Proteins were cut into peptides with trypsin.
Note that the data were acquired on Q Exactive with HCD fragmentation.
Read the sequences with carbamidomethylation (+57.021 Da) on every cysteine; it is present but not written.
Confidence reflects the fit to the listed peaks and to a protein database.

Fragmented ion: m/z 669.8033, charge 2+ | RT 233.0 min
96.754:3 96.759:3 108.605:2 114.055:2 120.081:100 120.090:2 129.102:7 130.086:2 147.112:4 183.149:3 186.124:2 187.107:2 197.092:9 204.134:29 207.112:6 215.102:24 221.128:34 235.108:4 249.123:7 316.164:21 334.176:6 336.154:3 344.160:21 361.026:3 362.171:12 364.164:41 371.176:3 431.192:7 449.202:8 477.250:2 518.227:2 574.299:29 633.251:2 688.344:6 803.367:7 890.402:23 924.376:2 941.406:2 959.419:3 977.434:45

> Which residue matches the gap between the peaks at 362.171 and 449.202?
A residue mass of 87.032, that of serine (S), matches the observed gap of 87.031.

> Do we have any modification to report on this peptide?
Yes, this peptide carries acetylation on the N-terminus.

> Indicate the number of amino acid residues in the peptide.
Residue count: 12.

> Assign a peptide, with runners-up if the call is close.
* (+42.01)-ATFSSDNPICGK (confidence 99%)

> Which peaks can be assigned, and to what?
y1 (147.112), y2 (204.134), y3 (364.164), y4 (477.250), y5 (574.299), y6 (688.344), y7 (803.367), y8 (890.402), y9 (977.434), b1 (114.055), b2 (215.102), b3 (362.171), b4 (449.202), y1-18 (129.102), y1-17 (130.086), y2-18 (186.124), y9-18 (959.419), b2-18 (197.092), b3-18 (344.160), b4-18 (431.192), b5-18 (518.227), b6-18 (633.251), a2 (187.107), a3 (334.176), int(FS-28) (207.112), int(TF-28) (221.128), int(FS) (235.108), int(TF) (249.123), int(TFS) (336.154), int(PIC) (371.176), immonium F (120.081)

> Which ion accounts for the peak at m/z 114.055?
m/z 114.055 is due to b1, that is, the first residue (A), charge 1+.

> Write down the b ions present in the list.
b1, b2, b3 and b4.

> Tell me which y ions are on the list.
y1, y2, y3, y4, y5, y6, y7, y8 and y9.

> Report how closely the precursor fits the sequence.
The error is -0.1 ppm relative to the theoretical m/z of 669.8034.